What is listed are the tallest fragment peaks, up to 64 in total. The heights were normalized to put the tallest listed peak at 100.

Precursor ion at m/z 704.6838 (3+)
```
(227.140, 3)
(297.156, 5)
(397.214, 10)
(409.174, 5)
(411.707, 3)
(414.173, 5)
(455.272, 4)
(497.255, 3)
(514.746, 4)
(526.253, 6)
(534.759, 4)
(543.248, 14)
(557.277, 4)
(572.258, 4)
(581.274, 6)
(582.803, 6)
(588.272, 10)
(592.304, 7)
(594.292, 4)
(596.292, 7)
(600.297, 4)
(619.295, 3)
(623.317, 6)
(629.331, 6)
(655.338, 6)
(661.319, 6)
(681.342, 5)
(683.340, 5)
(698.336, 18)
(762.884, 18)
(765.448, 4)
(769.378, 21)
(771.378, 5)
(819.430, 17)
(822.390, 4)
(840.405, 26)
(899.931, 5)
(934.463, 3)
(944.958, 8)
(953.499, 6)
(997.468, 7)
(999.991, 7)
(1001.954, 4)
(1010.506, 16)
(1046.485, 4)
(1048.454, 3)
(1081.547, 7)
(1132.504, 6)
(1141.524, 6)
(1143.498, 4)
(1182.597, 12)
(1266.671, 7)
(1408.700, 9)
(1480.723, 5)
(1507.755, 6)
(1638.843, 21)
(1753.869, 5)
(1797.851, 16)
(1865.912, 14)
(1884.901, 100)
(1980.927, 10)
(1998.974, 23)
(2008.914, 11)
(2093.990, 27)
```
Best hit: LNSC[Carbamidomethyl]LEEK[Carbamidomethyl]AGLAATAESYK (0.90)
Calculated mass: 2111.0205 Da; Precursor mass error: +4.3 ppm; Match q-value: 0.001; Order not fixed by the main ion series: T14-A15, S17-K19
Peak assignments:
297.16	b3-H2O
397.21	y3
411.71	y8-H2O++
497.26	y10-NH3++
526.25	y4
543.25	b9-NH3++
588.27	b5
698.34	y6
762.88	y14++
769.38	y7
819.43	y15++
822.39	y8-H2O
840.41	y8
953.50	y9
999.99	y18++
1010.51	y10
1081.55	y11
1141.52	b10-H2O
1266.67	y12
1507.76	y14-NH3
1797.85	y16
1884.90	y17
1980.93	y18-H2O
1998.97	y18

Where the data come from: This sample is of Flavobacterium johnsoniae origin. The proteins had been digested by trypsin. The instrument was timsTOF Pro.